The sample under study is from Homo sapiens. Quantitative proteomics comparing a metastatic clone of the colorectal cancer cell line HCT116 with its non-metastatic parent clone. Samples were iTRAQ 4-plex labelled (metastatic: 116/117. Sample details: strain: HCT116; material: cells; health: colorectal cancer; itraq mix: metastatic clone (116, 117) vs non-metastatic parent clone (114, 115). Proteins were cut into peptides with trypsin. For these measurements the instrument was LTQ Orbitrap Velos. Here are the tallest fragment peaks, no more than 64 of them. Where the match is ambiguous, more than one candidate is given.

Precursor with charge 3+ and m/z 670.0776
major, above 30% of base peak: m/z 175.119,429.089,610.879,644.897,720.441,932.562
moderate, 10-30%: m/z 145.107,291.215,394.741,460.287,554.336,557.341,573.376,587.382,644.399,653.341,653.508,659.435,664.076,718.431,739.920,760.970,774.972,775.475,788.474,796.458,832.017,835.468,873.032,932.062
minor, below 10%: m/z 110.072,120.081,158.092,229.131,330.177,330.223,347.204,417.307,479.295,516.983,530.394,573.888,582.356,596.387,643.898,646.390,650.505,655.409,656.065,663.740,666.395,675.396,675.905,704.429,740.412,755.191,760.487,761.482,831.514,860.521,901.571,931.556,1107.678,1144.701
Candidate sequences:
1. [+144.1021]-K[+144.1021]IEEIK[+144.1021]DFLLTAR - 99%
Calculated mass: 2007.2094 Da
Precursor mass error: +0.8 ppm
Matched intensity: 61%
Bond coverage: 11 of 12
Protein match: Large ribosomal subunit protein eL38 (RPL38, P63173)
Residues: 4-16
Protein's organism: Homo sapiens
Precursor neutral mass: 2007.211 Da
Order not shown by the fragments: T11-A12
Ion assignments: 175.119 -> y(1), 347.204 -> y(3), 460.287 -> y(4), 573.376 -> y(5), 720.441 -> y(6), 835.468 -> y(7), 554.336 -> y(8)^2+, 610.879 -> y(9)^2+, 675.396 -> y(10)^2+, 739.920 -> y(11)^2+, 796.458 -> y(12)^2+, 417.307 -> b(1), 530.394 -> b(2), 659.435 -> b(3), 330.223 -> b(3)^2+, 788.474 -> b(4), 394.741 -> b(4)^2+, 587.382 -> b(6)^2+, 644.897 -> b(7)^2+, 718.431 -> b(8)^2+, 774.972 -> b(9)^2+, 831.514 -> b(10)^2+, 158.092 -> y(1)-NH3, 229.131 -> y(2)-NH3, 330.177 -> y(3)-NH3, 666.395 -> y(10)-H2O^2+, 873.032 -> b(11)-H2O^2+, 664.076 -> parent-H2O^3+, 120.081 -> F immonium, 775.475 -> b(9)^2+ isotope, 832.017 -> b(10)^2+ isotope